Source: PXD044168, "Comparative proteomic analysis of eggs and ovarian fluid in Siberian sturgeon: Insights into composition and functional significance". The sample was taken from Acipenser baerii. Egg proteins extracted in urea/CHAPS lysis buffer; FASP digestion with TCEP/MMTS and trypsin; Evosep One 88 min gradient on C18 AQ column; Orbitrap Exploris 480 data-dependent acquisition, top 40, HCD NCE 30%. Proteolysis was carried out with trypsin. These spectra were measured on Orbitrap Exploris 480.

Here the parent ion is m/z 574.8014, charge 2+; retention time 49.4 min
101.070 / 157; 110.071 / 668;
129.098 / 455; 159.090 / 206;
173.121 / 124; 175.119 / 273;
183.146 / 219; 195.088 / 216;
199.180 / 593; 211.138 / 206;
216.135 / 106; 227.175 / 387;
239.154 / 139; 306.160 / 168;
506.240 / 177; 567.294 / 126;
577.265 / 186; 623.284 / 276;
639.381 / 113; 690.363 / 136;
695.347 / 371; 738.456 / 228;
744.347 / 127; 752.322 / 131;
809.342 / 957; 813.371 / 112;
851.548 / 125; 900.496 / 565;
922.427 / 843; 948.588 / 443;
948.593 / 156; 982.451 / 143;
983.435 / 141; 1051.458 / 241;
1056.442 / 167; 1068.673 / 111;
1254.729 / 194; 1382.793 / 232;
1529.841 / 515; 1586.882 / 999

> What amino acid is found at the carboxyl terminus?
Arginine, symbol R.

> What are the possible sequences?
LLIGEGFEDR
Assignment confidence: high

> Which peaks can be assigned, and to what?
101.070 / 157 unknown; 110.071 / 668 unknown;
129.098 / 455 unknown; 159.090 / 206 unknown;
173.121 / 124 unknown; 175.119 / 273 y1+;
183.146 / 219 unknown; 195.088 / 216 unknown;
199.180 / 593 a2+; 211.138 / 206 unknown;
216.135 / 106 unknown; 227.175 / 387 b2+;
239.154 / 139 unknown; 306.160 / 168 unknown;
506.240 / 177 unknown; 567.294 / 126 unknown;
577.265 / 186 unknown; 623.284 / 276 y5+;
639.381 / 113 unknown; 690.363 / 136 unknown;
695.347 / 371 unknown; 738.456 / 228 unknown;
744.347 / 127 unknown; 752.322 / 131 y6+;
809.342 / 957 y7+; 813.371 / 112 unknown;
851.548 / 125 unknown; 900.496 / 565 unknown;
922.427 / 843 y8+; 948.588 / 443 unknown;
948.593 / 156 unknown; 982.451 / 143 unknown;
983.435 / 141 unknown; 1051.458 / 241 unknown;
1056.442 / 167 unknown; 1068.673 / 111 unknown;
1254.729 / 194 unknown; 1382.793 / 232 unknown;
1529.841 / 515 unknown; 1586.882 / 999 unknown

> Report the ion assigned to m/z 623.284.
The peak at m/z 623.284 is assigned to y5+, which represents the last 5 residues (GFEDR), charge 1+.

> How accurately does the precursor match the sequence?
The m/z should be 574.8009 in theory, so the error is +0.8 ppm.